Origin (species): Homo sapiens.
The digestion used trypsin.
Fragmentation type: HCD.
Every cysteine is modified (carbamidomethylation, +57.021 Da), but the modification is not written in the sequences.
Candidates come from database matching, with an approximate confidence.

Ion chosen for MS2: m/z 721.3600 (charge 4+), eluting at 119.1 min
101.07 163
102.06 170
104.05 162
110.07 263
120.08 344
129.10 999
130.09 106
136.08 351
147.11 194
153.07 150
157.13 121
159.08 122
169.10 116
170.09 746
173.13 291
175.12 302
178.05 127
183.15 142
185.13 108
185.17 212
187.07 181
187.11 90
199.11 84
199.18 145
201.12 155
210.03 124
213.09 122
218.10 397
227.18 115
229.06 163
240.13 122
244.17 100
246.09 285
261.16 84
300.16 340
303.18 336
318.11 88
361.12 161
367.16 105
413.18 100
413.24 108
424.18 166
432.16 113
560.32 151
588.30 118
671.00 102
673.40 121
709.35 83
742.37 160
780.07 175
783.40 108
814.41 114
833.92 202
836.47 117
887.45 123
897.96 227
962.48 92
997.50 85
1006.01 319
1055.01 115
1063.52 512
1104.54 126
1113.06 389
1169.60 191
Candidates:
1) NMDAIIVDSEKTGRDCIQYIKEQR	99%
Modifications: only the fixed ones
Molecular formula: C120H200N36O42S2
Calculated mass: 2881.4062 Da
Mass error: +1.6 ppm
Matched intensity: 59%
Protein: Structural maintenance of chromosomes protein 1A (SMC1A, Q14683)
Location: 541-564
Assignments: y17(2+) at 1063.52; a2 at 218.10; y18(2+) at 1113.06; Imm-Y at 136.08; internal-DAI at 300.16; y2 at 303.18; y16(2+) at 1006.01; y1 at 175.12; b2 at 246.09; y14(2+) at 897.96; y13(2+) at 833.92; y19(2+) at 1169.60; internal-DA at 187.07; y19(3+) at 780.07; Imm-E at 102.06; b2-NH3 at 229.06; Imm-Q at 101.07; Imm-M at 104.05; b3 at 361.12; y18(3+) at 742.37; y4 at 560.32; internal-II-CO at 199.18; y18-NH3(2+) at 1104.54; internal-TG at 159.08; y5 at 673.40; internal-AI-CO at 157.13; y6 at 836.47; internal-II at 227.18; y17-NH3(2+) at 1055.01; b15-H2O(2+) at 814.41; b4 at 432.16; internal-AI at 185.13; internal-DAII at 413.24; y12(2+) at 783.40; y16(3+) at 671.00; y15(2+) at 962.48; internal-MDA at 318.11; y16-NH3(2+) at 997.50; y17(3+) at 709.35